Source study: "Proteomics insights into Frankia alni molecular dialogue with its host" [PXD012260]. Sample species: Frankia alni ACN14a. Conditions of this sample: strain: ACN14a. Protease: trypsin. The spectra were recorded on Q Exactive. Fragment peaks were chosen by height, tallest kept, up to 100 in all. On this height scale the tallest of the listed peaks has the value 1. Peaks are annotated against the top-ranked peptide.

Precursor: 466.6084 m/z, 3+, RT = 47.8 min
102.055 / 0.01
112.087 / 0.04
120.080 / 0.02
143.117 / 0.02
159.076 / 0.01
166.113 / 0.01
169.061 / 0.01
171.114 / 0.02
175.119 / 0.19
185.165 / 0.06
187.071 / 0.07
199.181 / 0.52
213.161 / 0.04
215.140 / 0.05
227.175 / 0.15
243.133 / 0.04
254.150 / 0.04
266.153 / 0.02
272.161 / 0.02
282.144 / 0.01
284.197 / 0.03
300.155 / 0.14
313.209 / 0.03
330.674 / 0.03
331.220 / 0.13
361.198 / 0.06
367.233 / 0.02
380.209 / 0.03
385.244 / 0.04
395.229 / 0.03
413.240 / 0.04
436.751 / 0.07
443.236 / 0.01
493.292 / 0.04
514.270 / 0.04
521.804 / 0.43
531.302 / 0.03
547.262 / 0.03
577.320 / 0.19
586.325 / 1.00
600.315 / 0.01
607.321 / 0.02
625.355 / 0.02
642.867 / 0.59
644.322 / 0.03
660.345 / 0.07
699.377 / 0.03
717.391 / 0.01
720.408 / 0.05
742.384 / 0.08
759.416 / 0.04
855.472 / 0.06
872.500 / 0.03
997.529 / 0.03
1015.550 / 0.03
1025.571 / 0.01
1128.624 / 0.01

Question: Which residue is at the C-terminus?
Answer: Arginine, symbol R.

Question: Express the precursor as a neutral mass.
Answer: Subtract 1.00728 from the m/z and multiply the result by 3: 1396.803 Da.

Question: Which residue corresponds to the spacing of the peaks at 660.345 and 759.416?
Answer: A residue mass of 99.068, that of valine (V), matches the observed gap of 99.071.

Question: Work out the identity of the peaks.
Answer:
586.325 y10(2+)
642.867 y11(2+)
199.181 a2
521.804 y9(2+)
577.320 y10-H2O(2+)
175.119 y1
227.175 b2
300.155 int. LEG
331.220 y2
742.384 y6-NH3
436.751 y7(2+)
660.345 y5
187.071 int. EG
185.165 int. LV-CO
855.472 y7-NH3
215.140 int. LE-CO
759.416 y6
514.270 y4-NH3
413.240 b4
493.292 y8(2+)
385.244 a4
243.133 int. LE
213.161 int. LV
112.087 imm. R-NH3
531.302 y4
284.197 int. GLL
395.229 b4-H2O
313.209 y2-H2O
380.209 y6(2+)
872.500 y7
330.674 y5(2+)
143.117 int. GL-CO
266.153 y4(2+)
171.114 int. GL
159.076 int. EG-CO
1025.571 y9-NH3
102.055 imm. E
282.144 int. LEG-H2O
166.113 y2(2+)
169.061 int. EG-H2O
443.236 y3-NH3

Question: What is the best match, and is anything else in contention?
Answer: ILEGLLVEAERR 99%